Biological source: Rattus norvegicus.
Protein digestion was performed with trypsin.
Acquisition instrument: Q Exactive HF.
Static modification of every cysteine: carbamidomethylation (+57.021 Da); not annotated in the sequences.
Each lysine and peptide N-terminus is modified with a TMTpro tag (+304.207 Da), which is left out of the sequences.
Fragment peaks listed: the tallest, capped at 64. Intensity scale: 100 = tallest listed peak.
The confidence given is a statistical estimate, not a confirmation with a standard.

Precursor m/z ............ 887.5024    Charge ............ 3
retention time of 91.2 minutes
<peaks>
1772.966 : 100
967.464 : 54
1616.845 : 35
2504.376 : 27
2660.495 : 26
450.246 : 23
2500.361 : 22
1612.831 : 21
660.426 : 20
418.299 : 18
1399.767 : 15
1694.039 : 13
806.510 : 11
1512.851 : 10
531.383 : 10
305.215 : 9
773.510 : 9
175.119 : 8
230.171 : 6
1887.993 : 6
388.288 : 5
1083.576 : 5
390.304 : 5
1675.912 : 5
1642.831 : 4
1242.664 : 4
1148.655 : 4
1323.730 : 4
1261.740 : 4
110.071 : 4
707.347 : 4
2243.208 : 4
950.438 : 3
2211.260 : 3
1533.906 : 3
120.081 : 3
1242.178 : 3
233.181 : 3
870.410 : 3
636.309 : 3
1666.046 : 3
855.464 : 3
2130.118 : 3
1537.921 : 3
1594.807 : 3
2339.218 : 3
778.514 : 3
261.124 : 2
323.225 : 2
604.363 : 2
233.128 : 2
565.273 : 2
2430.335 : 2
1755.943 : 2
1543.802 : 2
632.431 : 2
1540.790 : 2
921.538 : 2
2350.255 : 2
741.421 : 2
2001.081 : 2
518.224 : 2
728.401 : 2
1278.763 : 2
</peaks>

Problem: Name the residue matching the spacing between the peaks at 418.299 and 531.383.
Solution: A gap of 113.084 fits leucine or isoleucine (L/I), residue mass 113.084.

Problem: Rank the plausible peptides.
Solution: LLEIDPYLKPYAADFQR, very strong, 99%

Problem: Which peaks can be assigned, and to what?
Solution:
- 120.081: immonium F
- 175.119: y1
- 233.128: PY-CO internal
- 261.124: PY internal
- 305.215: intact tag
- 390.304: a1
- 418.299: b1
- 450.246: y3
- 518.224: PYAAD internal
- 531.383: b2
- 565.273: y4
- 632.431: a3
- 636.309: y5
- 660.426: b3
- 707.347: y6
- 773.510: b4
- 806.510: PYLK internal
- 870.410: y7
- 950.438: y8-NH3
- 967.464: y8
- 1148.655: b7
- 1261.740: b8
- 1399.767: y9
- 1512.851: y10
- 1666.046: a9
- 1675.912: y11
- 1694.039: b9
- 1755.943: y12-NH3
- 1772.966: y12
- 1887.993: y13
- 2001.081: y14
- 2130.118: y15
- 2211.260: b14
- 2243.208: y16
- 2660.495: precursor

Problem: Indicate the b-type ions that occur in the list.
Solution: b1, b2, b3, b4, b7, b8, b9 and b14.